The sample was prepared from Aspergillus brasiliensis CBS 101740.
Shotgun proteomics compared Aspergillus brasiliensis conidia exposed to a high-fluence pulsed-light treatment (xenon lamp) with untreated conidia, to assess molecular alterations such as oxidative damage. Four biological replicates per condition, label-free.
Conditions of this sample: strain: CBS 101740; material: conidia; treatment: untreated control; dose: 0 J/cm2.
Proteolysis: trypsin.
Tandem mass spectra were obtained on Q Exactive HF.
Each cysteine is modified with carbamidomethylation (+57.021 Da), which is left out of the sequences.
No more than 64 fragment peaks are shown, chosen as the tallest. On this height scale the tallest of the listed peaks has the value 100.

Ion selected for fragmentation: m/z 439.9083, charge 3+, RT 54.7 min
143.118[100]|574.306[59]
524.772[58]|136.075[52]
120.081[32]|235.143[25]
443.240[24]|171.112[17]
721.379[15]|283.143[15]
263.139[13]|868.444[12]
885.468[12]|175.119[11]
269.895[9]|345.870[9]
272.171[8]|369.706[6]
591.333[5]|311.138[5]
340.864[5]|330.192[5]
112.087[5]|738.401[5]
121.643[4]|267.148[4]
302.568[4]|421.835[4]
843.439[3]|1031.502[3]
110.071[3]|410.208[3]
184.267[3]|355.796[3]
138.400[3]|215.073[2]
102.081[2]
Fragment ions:
- R-NH3 immonium, 112.087
- F immonium, 120.081
- Y immonium, 136.075
- a2, 143.118
- b2, 171.112
- y1, 175.119
- VY-CO internal, 235.143
- VY internal, 263.139
- y2, 272.171
- YF-CO internal, 283.143
- YF internal, 311.138
- y5^2, 369.706
- VYF internal, 410.208
- y6^2, 443.240
- y7^2, 524.772
- y8^2, 574.306
- y4, 591.333
- y5-NH3, 721.379
- y5, 738.401
- y6-NH3, 868.444
- y6, 885.468
- y7-NH3, 1031.502
Top hit: GIVYFFYRPR, confident, 99%
Mods: none; Elemental formula: C66H92N16O13; Share of listed intensity explained: 88%; Bond coverage: 7 of 9; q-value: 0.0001; Taxon: Aspergillus brasiliensis; Measured neutral mass: 1316.703 Da